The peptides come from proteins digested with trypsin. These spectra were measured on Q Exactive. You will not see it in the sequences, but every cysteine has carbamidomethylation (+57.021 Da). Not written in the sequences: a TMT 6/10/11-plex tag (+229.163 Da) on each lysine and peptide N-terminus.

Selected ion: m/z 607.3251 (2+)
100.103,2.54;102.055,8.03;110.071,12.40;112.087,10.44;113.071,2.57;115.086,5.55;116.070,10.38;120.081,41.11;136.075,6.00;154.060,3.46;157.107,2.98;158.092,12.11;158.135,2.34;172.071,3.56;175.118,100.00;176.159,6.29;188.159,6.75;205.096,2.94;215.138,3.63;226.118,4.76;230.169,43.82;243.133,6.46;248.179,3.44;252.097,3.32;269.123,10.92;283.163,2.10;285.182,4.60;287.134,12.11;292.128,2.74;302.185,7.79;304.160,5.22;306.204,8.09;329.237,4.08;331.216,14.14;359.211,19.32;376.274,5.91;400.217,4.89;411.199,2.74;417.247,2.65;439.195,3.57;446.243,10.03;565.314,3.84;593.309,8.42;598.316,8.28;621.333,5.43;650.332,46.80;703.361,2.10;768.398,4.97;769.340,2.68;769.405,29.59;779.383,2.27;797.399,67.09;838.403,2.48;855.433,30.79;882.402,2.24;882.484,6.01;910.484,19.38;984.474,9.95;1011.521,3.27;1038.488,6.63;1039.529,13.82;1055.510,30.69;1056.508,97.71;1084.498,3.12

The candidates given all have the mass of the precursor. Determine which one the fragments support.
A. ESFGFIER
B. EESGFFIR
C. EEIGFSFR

Final answer: A, ESFGFIER.

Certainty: secure, 99%
Explained peaks: 102.055 imm. E, 112.087 imm. R-NH3, 120.081 imm. F, 157.107 y1-H2O, 158.092 y1-NH3, 175.118 y1, 205.096 internal FG, 215.138 internal IE-CO, 230.169 cleaved tag, 243.133 internal IE, 287.134 y2-NH3, 292.128 internal SFG, 304.160 y2, 331.216 a1, 359.211 b1, 400.217 y3-NH3, 417.247 y3, 439.195 internal SFGF, 446.243 b2, 565.314 a3, 593.309 b3, 598.316 p-H2O²⁺, 621.333 y5, 650.332 b4, 768.398 y6, 769.405 a5, 779.383 b5-H2O, 797.399 b5, 838.403 y7-NH3, 855.433 y7, 882.484 a6, 910.484 b6, 1039.529 b7